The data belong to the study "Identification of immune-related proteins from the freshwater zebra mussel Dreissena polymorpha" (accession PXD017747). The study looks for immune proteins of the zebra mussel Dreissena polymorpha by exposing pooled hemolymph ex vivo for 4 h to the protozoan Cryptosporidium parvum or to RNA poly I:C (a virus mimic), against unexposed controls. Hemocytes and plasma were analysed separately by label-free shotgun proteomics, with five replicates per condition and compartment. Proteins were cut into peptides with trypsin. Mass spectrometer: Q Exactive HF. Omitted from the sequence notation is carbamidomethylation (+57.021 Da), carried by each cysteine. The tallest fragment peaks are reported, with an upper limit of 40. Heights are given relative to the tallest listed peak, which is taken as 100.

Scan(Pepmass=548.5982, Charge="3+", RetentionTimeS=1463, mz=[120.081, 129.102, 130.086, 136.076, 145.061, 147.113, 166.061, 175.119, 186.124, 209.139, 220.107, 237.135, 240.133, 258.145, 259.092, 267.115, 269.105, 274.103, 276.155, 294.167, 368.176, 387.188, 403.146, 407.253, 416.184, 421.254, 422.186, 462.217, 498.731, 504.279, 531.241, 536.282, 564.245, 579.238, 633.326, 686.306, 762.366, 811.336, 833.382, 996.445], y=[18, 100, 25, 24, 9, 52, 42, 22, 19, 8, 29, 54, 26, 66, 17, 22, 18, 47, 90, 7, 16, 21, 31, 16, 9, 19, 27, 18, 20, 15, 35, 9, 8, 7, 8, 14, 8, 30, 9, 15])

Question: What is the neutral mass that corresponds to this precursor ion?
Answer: 1642.773 Da, the result of (m/z minus 1.00728) times 3.

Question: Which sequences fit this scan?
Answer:
* RHIVESCEESLER	confident

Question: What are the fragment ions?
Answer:
* 276.155 = b2-H2O
* 175.119 = y1
* 407.253 = b3
* 504.279 = y4
* 633.326 = y5
* 762.366 = y6
* 294.167 = b2

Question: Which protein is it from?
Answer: NADP-dependent oxidoreductase domain-containing protein (DPMN_009316, A0A9D4MWP2), residues 105 to 117 (not unique: other genes encoding it, 1).

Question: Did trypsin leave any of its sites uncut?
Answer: Missed cleavage count: 1; located after R1.

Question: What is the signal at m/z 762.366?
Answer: The signal at m/z 762.366 corresponds to y6, namely the last 6 residues (EESLER), charge 1+.

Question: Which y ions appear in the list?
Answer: y1, y4, y5 and y6.